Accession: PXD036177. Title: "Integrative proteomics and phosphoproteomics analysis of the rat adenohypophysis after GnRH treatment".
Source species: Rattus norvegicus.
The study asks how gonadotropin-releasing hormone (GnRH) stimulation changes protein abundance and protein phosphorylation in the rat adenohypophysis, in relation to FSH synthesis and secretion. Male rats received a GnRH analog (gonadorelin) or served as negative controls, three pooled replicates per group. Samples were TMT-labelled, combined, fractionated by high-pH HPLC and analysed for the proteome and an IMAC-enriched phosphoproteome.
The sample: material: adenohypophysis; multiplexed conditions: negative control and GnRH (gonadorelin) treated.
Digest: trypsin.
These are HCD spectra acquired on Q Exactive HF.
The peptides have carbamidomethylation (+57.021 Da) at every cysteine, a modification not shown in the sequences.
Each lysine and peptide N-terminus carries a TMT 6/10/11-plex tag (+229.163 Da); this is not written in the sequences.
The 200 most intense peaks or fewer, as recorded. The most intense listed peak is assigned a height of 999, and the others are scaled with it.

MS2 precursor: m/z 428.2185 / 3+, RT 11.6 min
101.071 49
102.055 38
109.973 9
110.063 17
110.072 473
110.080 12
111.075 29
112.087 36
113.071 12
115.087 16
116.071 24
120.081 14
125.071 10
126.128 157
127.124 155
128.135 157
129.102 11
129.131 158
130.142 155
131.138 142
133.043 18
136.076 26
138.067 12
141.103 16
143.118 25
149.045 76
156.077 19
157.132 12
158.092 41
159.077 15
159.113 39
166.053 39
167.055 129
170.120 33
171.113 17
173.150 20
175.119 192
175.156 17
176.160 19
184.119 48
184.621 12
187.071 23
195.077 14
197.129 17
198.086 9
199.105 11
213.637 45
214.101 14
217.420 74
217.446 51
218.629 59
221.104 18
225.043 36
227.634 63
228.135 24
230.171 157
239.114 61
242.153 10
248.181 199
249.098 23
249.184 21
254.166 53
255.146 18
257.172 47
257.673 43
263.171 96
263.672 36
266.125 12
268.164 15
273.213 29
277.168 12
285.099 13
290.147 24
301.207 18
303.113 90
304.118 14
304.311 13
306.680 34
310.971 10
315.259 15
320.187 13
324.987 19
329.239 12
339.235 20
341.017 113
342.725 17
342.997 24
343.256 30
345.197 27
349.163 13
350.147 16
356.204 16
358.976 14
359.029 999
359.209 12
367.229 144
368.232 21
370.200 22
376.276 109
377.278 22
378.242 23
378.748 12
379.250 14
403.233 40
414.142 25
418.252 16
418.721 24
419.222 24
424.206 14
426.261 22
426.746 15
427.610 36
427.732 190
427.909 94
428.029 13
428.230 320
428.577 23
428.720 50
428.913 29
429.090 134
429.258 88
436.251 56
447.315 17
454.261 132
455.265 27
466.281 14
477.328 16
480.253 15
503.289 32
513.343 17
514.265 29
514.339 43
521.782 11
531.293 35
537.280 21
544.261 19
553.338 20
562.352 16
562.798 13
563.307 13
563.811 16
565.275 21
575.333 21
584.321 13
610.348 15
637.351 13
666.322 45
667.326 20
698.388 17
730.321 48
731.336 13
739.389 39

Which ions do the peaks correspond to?
101.071: imm. Q; 102.055: imm. E; 110.072: imm. H; 111.075: imm. H M+1; 126.128: reporter ion; 127.124: reporter ion; 128.135: reporter ion; 129.131: reporter ion; 130.142: reporter ion; 131.138: reporter ion; 166.053: y1+; 184.119: b1++; 184.621: b1++ M+1; 218.629: b2-H2O++; 227.634: b2++; 228.135: b2++ M+1; 230.171: whole tag; 239.114: y2-CH4SO+; 268.164: b3-H2O++; 277.168: b3++; 303.113: y2+; 304.118: y2+ M+1; 339.235: a1+; 367.229: b1+; 368.232: b1+ M+1; 370.200: b5++; 414.142: y3-NH3+; 426.261: a2+; 436.251: b2-H2O+; 454.261: b2+; 455.265: b2+ M+1; 544.261: y4+; 610.348: b4+; 666.322: y6-CH4SO+; 667.326: y6-CH4SO+ M+1; 730.321: y6+; 739.389: b5+

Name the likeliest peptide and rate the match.
HSVGELQHM(+15.99) (95%)